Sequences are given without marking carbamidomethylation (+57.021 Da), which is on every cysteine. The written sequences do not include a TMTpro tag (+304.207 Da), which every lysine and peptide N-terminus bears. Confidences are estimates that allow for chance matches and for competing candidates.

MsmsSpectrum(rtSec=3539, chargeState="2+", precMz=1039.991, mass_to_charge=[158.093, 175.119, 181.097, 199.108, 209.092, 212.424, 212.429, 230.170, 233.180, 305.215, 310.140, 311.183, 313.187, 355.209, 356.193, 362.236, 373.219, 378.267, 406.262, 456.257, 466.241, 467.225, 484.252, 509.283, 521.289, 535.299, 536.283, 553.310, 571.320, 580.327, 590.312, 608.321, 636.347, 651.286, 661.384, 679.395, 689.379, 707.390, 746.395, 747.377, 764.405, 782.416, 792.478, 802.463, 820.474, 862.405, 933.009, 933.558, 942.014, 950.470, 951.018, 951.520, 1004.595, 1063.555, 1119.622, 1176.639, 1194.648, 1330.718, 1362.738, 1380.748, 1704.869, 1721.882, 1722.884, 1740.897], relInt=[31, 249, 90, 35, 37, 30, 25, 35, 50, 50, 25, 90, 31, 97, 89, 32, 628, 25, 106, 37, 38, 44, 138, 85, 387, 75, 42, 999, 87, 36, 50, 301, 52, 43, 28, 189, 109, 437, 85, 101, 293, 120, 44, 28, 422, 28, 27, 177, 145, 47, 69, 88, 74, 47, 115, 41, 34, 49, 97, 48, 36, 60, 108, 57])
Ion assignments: 553.310 y5-98 | 373.219 y3 | 707.390 b4 | 820.474 b5 | 521.289 b2 | 608.321 b3 | 175.119 y1 | 679.395 a4 | 933.558 b6 | 1119.622 b8 | 689.379 b4-18 | 406.262 b1 | 355.209 y3-18 | 181.097 int(PT-18) | 356.193 y3-17 | 1004.595 b7 | 590.312 b3-18 | 305.215 whole tag | 1330.718 b10-98 | 792.478 a5 | 651.286 y5 | 456.257 y4-98 | 580.327 a3 | 199.108 int(PT) | 158.093 y1-17 | 802.463 b5-18 | 378.267 a1
Proposed peptides:
1. TDSVIIADQT(+79.97)PT(+79.97)PTR - firm
PTMs: phosphorylation on T10 and phosphorylation on T12
Backbone bonds with an ion: 11 of 14
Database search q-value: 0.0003

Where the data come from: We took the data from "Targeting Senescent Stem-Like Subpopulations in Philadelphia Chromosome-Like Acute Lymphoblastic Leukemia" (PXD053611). The sample material stems from Mus musculus. The proteins underwent trypsin digestion. Spectra were acquired by HCD fragmentation; the instrument was Q Exactive HF.